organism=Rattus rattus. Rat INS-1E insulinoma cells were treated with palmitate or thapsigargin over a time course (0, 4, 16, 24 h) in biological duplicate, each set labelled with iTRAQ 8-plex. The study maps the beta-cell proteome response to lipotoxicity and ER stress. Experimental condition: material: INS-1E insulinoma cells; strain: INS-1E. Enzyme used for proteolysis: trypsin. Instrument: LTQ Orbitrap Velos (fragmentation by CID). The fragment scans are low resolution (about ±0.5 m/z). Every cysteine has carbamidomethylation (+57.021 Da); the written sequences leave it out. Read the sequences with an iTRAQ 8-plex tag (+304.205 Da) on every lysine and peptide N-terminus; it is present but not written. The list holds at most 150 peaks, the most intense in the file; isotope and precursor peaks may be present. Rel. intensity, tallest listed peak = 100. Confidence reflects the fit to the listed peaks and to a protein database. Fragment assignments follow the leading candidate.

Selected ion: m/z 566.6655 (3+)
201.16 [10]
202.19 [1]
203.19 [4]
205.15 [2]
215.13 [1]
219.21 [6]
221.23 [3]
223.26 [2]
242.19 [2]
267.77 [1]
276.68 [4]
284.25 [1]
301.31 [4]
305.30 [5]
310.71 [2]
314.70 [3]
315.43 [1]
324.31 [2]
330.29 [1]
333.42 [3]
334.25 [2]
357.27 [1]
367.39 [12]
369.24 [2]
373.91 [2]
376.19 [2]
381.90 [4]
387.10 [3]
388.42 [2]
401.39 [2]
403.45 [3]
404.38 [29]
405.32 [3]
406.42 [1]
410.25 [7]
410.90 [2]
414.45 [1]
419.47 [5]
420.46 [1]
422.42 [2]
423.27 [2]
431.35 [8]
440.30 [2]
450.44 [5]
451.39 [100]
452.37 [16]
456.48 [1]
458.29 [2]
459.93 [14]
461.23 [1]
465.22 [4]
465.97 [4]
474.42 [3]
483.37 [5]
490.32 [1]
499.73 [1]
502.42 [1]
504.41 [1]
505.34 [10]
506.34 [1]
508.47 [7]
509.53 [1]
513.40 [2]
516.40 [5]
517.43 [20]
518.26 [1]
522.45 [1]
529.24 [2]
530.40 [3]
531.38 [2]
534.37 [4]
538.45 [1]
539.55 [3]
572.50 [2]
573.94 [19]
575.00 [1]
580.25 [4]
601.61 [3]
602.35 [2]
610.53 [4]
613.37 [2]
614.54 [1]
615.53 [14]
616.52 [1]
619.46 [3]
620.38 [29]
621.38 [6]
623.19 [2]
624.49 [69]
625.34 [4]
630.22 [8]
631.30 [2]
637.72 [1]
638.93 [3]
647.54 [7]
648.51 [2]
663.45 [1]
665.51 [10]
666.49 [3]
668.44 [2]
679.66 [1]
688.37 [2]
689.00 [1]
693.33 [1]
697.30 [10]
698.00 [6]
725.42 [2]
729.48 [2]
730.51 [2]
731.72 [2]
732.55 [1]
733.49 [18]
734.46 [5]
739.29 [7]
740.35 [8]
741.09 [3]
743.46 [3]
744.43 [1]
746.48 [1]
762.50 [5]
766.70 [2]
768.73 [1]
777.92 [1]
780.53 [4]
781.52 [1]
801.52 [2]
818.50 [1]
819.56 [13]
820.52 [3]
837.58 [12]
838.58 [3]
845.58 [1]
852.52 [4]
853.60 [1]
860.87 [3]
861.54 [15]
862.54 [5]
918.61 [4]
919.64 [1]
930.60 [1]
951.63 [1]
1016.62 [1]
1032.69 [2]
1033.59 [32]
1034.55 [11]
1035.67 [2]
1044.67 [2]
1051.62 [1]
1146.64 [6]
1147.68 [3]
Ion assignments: 367.39 is b4^2, 404.38 is b1, 405.32 is b1 M+1, 419.47 is y5^2, 431.35 is b5^2, 451.39 is y1, 452.37 is y1 M+1, 459.93 is b6^2, 483.37 is y6^2, 505.34 is b2, 506.34 is b2 M+1, 517.43 is b7^2, 534.37 is y2-H2O, 573.94 is b8^2, 615.53 is b9-H2O^2, 620.38 is b3, 621.38 is b3 M+1, 624.49 is b9^2, 665.51 is y3, 666.49 is y3 M+1, 733.49 is b4, 734.46 is b4 M+1, 762.50 is y4-H2O, 780.53 is y4, 781.52 is y4 M+1, 819.56 is y5-H2O, 837.58 is y5, 838.58 is y5 M+1, 861.54 is b5, 862.54 is b5 M+1, 918.61 is b6, 919.64 is b6 M+1, 1033.59 is b7, 1034.55 is b7 M+1, 1146.64 is b8, 1147.68 is b8 M+1
Likeliest peptide: VTDLQGDLTK
Est. probability: 0.99
Alternatives: none
Theoretical neutral mass: 1696.9821 Da
Error: -4.4 ppm
Bonds covered: 9 of 9
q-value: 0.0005
Protein match: WD repeat domain 47 (Wdr47, G3V9M3)
Residues: 877-886